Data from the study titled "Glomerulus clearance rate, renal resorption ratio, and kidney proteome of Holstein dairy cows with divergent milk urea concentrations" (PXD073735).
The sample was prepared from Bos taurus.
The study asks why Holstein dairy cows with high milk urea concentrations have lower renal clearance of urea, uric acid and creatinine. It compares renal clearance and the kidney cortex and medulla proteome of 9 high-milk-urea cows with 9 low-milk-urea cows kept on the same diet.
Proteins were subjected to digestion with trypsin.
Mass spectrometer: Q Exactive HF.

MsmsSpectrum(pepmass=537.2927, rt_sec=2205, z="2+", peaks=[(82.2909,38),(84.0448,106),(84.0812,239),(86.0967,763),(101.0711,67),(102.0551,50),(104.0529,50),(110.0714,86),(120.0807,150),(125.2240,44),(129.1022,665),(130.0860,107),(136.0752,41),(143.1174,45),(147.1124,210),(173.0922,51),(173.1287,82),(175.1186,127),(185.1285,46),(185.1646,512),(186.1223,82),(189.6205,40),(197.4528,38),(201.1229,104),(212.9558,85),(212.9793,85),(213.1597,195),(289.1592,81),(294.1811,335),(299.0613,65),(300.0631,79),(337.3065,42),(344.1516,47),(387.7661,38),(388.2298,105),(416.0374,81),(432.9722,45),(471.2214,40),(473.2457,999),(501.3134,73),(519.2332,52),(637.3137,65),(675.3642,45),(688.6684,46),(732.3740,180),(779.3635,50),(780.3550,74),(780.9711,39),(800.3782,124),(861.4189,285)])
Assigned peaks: {"imm E-H2O": 84.0448, "imm L/I": 86.0967, "imm E": 102.0551, "y1": 175.1186, "a2": 185.1646, "b2": 213.1597, "y3": 289.1592, "y4": 388.2298, "y5": 501.3134, "y6": 675.3642, "y7": 732.3740, "y8": 861.4189}
Matches:
1) LVEGC[Propionamide]LVGGR [0.99]
Chemical formula: C45H80N14O14S
Monoisotopic mass: 1072.5699 Da
Intensity explained: 36%
Backbone bonds with an ion: 7 of 9
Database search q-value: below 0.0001
Organism: Bos taurus
Observed mass: 1072.571 Da
Stretches of unproven order: L1-V2